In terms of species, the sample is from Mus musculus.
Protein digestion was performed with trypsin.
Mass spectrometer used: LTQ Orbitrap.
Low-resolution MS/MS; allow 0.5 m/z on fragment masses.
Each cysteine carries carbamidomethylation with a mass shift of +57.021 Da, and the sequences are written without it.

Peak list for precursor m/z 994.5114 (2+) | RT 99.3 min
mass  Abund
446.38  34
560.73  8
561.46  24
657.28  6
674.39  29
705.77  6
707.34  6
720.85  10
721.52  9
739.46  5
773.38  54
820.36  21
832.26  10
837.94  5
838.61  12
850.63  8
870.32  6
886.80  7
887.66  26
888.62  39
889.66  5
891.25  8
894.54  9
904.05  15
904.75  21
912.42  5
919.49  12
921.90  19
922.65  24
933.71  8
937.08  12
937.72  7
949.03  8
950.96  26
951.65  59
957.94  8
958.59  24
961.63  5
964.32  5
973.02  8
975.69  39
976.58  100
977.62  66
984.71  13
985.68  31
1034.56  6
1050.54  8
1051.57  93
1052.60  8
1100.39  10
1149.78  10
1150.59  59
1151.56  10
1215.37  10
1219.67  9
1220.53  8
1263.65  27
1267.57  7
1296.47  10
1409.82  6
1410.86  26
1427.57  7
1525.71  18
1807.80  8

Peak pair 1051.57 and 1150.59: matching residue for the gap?
The peaks are 99.02 apart, matching valine (V) with residue mass 99.07.

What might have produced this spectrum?
1. VTYVDFLVYDVLDQHR[+6.0201] (confident)

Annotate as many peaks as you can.
- y3, 446.38
- y4, 561.46
- y5, 674.39
- y6, 773.38
- y7, 888.62
- y8, 1051.57
- y9, 1150.59
- y10, 1263.65
- y11, 1410.86
- y11²⁺, 705.77
- y12, 1525.71
- y14²⁺, 894.54
- b7, 838.61
- b8, 937.72
- b9, 1100.39
- b10, 1215.37
- b12, 1427.57
- b15, 1807.80
- b15²⁺, 904.75
- y5-NH3, 657.28
- y7-H2O, 870.32
- y8-NH3, 1034.56
- b6-H2O, 707.34
- b7-H2O, 820.36
- b8-H2O, 919.49
- b12-H2O, 1409.82
- precursor-H2O²⁺, 985.68
- y7 isotope, 889.66
- y8 isotope, 1052.60
- y9 isotope, 1151.56

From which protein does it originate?
Glutathione S-transferase Mu 2 (Gstm2, P15626), residues 153 to 168.

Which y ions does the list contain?
y3, y4, y5, y6, y7, y8, y9, y10, y11, y12 and y14.